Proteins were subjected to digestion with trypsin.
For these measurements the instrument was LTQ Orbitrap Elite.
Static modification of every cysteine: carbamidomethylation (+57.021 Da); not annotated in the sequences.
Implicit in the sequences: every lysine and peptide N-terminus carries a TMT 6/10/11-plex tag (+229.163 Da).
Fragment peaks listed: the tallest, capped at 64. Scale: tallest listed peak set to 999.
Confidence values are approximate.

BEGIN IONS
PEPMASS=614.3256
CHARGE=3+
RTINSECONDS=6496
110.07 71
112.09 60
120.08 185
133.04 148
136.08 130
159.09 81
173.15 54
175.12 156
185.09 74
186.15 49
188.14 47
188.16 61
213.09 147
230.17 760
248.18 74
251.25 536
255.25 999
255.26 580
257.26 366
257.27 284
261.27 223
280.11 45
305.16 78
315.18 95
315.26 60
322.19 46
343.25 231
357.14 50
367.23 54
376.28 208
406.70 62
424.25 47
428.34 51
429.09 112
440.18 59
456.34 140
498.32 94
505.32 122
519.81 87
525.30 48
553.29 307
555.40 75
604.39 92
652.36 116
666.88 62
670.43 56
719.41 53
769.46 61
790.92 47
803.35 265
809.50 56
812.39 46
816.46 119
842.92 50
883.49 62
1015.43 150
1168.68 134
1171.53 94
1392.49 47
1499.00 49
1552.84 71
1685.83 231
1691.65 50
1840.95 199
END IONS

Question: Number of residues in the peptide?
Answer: Its length is 13 residues.

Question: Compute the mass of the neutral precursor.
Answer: From (m/z − 1.00728) × 3 we get 1839.955 Da.

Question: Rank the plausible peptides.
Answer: LLVDRPDGTYCFR
How sure: 99%

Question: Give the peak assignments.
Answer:
| m/z | ion |
|---|---|
| 112.09 | Imm-R-17 |
| 120.08 | Imm-F |
| 133.04 | Imm-C(cam) |
| 136.08 | Imm-Y |
| 175.12 | y1 |
| 230.17 | tag ion |
| 305.16 | y2-17 |
| 315.26 | a1 |
| 322.19 | y2 |
| 343.25 | b1 |
| 428.34 | a2 |
| 456.34 | b2 |
| 519.81 | b7^2+ |
| 555.40 | b3 |
| 670.43 | b4 |
| 803.35 | y6 |
| 809.50 | b5-17 |
| 1015.43 | y8 |
| 1171.53 | y9 |
| 1840.95 | precursor |

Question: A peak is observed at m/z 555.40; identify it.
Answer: m/z 555.40 is b3: the first 3 residues (LLV), charge 1+.